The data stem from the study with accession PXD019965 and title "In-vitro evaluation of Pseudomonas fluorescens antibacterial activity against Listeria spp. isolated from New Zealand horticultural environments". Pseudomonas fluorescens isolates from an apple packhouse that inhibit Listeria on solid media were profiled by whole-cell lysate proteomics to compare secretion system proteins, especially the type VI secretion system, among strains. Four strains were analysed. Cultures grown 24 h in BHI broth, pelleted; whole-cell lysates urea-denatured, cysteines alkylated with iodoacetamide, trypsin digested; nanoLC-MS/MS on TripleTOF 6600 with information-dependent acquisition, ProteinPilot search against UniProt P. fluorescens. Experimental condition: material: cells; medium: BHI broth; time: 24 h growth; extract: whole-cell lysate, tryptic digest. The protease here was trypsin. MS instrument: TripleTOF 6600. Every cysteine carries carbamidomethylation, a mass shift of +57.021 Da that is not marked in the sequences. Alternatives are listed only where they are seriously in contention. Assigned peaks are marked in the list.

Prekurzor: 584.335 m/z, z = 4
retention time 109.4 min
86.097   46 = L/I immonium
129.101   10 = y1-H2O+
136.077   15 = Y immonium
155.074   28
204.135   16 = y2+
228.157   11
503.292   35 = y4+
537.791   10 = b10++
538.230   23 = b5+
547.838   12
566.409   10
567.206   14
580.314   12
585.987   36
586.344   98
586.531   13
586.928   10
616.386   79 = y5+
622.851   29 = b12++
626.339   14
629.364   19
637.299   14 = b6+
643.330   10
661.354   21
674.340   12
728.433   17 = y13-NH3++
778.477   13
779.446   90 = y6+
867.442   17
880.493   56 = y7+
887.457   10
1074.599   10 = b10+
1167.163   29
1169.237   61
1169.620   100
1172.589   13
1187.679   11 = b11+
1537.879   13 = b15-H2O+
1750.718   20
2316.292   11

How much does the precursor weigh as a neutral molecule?
Neutral mass = 4 × (m/z − 1.00728) = 2333.311 Da.

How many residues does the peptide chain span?
21 amino acid residues.

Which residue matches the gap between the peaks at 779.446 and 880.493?
Difference 101.047, in line with threonine (T) (residue mass 101.048).

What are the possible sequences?
1. DLGHDVKPVIIGPLTYLWLGK, 99%

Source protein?
5-methyltetrahydropteroyltriglutamate--homocysteine methyltransferase (metE, A0A5E6U9N6), residues 152 to 172.

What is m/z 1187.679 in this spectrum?
m/z 1187.679 is assigned as b11+, that is, the first 11 residues (DLGHDVKPVII), charge 1+.

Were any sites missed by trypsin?
None.

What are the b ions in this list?
b5, b6, b10, b11 and b12.